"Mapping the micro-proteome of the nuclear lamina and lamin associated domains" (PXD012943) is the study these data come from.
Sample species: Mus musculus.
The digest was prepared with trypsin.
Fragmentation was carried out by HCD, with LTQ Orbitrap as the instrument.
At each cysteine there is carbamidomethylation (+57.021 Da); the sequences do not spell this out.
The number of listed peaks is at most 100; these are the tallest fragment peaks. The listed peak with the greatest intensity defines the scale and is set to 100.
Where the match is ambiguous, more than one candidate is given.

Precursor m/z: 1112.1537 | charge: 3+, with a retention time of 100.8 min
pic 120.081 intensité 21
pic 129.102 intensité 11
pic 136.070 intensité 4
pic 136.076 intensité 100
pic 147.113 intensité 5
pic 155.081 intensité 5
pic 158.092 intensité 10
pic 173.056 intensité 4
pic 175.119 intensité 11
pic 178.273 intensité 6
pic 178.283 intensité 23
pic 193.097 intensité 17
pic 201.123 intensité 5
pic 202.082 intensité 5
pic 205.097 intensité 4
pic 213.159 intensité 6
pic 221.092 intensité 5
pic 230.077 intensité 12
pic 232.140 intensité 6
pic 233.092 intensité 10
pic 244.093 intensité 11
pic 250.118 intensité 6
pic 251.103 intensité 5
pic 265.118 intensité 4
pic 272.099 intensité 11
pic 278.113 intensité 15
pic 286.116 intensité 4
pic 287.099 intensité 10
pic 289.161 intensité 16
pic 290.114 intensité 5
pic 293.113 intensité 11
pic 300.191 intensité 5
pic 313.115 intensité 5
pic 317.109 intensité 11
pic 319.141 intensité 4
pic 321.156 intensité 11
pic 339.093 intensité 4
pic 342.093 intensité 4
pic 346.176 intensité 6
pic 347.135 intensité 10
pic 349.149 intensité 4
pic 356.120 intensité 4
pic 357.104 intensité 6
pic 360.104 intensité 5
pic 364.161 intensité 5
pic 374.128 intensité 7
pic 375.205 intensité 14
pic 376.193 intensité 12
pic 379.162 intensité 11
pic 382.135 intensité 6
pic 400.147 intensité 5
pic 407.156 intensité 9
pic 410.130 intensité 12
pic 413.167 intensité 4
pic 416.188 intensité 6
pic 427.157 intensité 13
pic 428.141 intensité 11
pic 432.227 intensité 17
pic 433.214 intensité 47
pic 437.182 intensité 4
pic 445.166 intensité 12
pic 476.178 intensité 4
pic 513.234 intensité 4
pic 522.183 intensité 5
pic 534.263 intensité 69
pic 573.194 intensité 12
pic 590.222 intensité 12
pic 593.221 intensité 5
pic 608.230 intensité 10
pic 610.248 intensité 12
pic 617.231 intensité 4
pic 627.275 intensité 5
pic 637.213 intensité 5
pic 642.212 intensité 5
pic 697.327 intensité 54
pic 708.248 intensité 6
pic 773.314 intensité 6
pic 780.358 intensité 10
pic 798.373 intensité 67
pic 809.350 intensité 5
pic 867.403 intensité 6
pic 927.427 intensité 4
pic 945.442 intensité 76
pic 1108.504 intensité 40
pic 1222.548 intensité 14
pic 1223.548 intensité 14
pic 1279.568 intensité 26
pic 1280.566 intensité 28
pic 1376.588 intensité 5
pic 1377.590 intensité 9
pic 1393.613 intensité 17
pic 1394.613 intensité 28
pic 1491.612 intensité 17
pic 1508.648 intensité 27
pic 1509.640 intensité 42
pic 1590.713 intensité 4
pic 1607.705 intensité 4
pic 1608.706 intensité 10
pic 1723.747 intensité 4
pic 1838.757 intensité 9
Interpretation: SNDGAYSLVLAGGYEDDVDNGNYFTYTGSGGR
How sure: very high
Mods: none | Chemical formula: C143H204N38O55 | Precursor mass error: +1.8 ppm | Intensity explained: 78% | Bond coverage: 20 of 31 | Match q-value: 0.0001 | Source protein: E3 ubiquitin-protein ligase UHRF1 (Uhrf1, Q8VDF2) | Residues the ladder does not order: S1-N2, S7-D17
Interpreted peaks: 175.12 (y1), 232.14 (y2), 289.16 (y3), 376.19 (y4), 433.21 (y5), 534.26 (y6), 697.33 (y7), 798.37 (y8), 945.44 (y9), 1108.50 (y10), 1222.55 (y11), 1279.57 (y12), 1393.61 (y13), 1508.65 (y14), 1607.71 (y15), 202.08 (b2), 317.11 (b3), 374.13 (b4), 445.17 (b5), 608.23 (b6), 158.09 (y1-NH3), 416.19 (y5-NH3), 780.36 (y8-H2O), 927.43 (y9-H2O), 1376.59 (y13-NH3), 1491.61 (y14-NH3), 356.12 (b4-H2O), 357.10 (b4-NH3), 427.16 (b5-H2O), 428.14 (b5-NH3), 590.22 (b6-H2O), 173.06 (DG internal), 193.10 (GY-CO internal), 201.12 (SL internal), 213.16 (LV internal), 221.09 (GY internal), 230.08 (ND internal), 233.09 (YS-H2O internal), 244.09 (DGA internal), 250.12 (NY-CO internal), 251.10 (YS internal), 265.12 (TY internal), 278.11 (NY internal), 286.12 (NGN internal), 287.10 (NDG internal), 293.11 (YE internal), 300.19 (SLV internal), 342.09 (EDD-H2O internal), 349.15 (AGGY internal), 360.10 (EDD internal), 379.16 (GAYS internal), 407.16 (DGAY internal), 513.23 (FTYT internal), 120.08 (F immonium), 136.08 (Y immonium), 1223.55 (y11 M+1), 1280.57 (y12 M+1), 1377.59 (y13-NH3 M+1), 1394.61 (y13 M+1), 1509.64 (y14 M+1)